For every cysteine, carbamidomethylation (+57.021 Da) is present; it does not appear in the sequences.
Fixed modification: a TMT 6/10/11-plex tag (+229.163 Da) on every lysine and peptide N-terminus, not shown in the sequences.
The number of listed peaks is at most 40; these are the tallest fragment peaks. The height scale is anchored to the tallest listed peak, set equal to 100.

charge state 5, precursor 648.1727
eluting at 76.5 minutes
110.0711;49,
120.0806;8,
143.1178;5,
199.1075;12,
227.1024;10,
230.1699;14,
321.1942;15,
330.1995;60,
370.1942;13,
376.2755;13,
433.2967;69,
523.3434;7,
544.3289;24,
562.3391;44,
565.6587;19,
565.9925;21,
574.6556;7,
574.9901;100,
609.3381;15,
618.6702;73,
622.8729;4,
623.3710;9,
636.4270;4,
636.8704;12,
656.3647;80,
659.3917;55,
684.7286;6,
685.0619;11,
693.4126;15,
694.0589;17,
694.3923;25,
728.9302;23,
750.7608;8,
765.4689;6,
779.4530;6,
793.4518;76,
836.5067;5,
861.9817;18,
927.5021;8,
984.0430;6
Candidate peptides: {"LAKEEGWLAEHMLILGITNPEGK": "very high, 99%"}
Modifications: only the fixed ones
Formula: C139[13C]12H245N32[15N]3O40S
Bonds covered: 13 of 22
Protein: Phosphoenolpyruvate carboxykinase, cytosolic [GTP] (Pck1, Q9Z2V4)
Location: 254-276
Neutral mass: 3235.827 Da
Residues whose order the peaks leave open: L1-W7, L15-G16, I17-N19
Peaks accounted for: 110.07 Imm-H, 199.11 internal PE-CO, 227.10 internal PE, 230.17 intact tag, 321.19 y4-H2O++, 330.20 y4++, 376.28 y1+, 433.30 y2+, 544.33 y3-H2O+, 562.34 y3+, 574.99 b11+++, 618.67 b12+++, 636.87 b7++, 656.36 b13+++, 659.39 y4+, 693.41 b8++, 694.06 b14+++, 694.39 b14+++ isotope, 728.93 b9++, 750.76 b16+++, 793.45 b10++, 861.98 b11++, 927.50 b12++, 984.04 b13++

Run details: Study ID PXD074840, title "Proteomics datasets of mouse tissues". Biological source: Mus musculus. Conditions of this sample: strain: C57BL/6N; sex: male and female mixed in TMT set. enzyme=trypsin. How were the spectra acquired? On Orbitrap Exploris 240, using HCD.